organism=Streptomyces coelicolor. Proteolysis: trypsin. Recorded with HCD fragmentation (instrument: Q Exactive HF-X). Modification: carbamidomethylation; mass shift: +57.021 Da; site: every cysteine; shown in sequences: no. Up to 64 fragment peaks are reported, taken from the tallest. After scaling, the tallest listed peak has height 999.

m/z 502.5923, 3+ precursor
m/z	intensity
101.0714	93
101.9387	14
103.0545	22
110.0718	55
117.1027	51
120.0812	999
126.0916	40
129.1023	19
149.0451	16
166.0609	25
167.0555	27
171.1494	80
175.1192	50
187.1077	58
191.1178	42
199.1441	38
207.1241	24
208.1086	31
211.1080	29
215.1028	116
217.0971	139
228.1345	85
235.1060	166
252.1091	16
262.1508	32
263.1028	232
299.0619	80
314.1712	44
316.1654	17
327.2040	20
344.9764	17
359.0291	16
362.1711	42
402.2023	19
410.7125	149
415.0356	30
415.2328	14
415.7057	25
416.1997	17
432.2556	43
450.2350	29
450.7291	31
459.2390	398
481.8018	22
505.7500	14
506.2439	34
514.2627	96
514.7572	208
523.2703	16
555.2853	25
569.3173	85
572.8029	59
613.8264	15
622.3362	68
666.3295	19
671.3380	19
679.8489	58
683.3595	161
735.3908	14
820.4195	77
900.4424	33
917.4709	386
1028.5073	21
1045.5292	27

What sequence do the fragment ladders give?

Precursor neutral mass is 1504.755 Da (m/z 502.5923, charge state 3+).

y series read C-terminus first; origin at water plus a proton (19.018):
y1 175.1192: +156.1014 = R
y2 262.1508: +87.0316 = S
y ion 432.2556: +170.1048 = a gap, perhaps A + V, or G + L/I
y ion 569.3173: +137.0617 = H
y ion 683.3595: +114.0422 = N
y ion 820.4195: +137.0600 = H
y ion 917.4709: +97.0514 = P
y ion 1045.5292: +128.0583 = Q
Final y -> MH+: 460.23 = a gap of unknown composition

b series, read from the N-terminus, beginning at a proton (1.007):
b2 263.1028: +262.0955 = a gap, perhaps D + F, or M + M
b3 362.1711: +99.0683 = V

Between the cleavages of b 362.1711 and y 1045.5292, by the precursor mass: 99.07 = V

Partial sequence: (262.0955 Da)VVQPHNH(170.1048 Da)SR.

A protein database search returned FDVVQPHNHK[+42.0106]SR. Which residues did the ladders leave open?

The gap of 262.0955 is FD, calculated 262.095.
The gap of 170.1048 is K[+42.0106], calculated 170.106.
The whole peptide comes to 1504.754 Da, against 1504.755 measured.

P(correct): 0.99
Interpreted peaks:
- y1, 175.1192
- y2, 262.1508
- y3, 432.2556
- y4, 569.3173
- y5, 683.3595
- y6, 820.4195
- y6^2, 410.7125
- y7, 917.4709
- y7^2, 459.2390
- y8, 1045.5292
- y8^2, 523.2703
- y9^2, 572.8029
- y10^2, 622.3362
- y11^2, 679.8489
- b2, 263.1028
- b3, 362.1711
- b11^2, 666.3295
- y3-17, 415.2328
- y6-17^2, 402.2023
- y7-17, 900.4424
- y7-18^2, 450.2350
- y7-17^2, 450.7291
- y8-17, 1028.5073
- y8-18^2, 514.2627
- y8-17^2, 514.7572
- y10-17^2, 613.8264
- y11-17^2, 671.3380
- a2, 235.1060
- internal-VV-28, 171.1494
- internal-DV-28, 187.1077
- internal-VV, 199.1441
- internal-DV, 215.1028
- internal-VQ, 228.1345
- internal-HN, 252.1091
- internal-DVV, 314.1712
- internal-VVQ, 327.2040
- imm(Q), 101.0714
- imm(H), 110.0718
- imm(F), 120.0812
- imm(K(ac)-17), 126.0916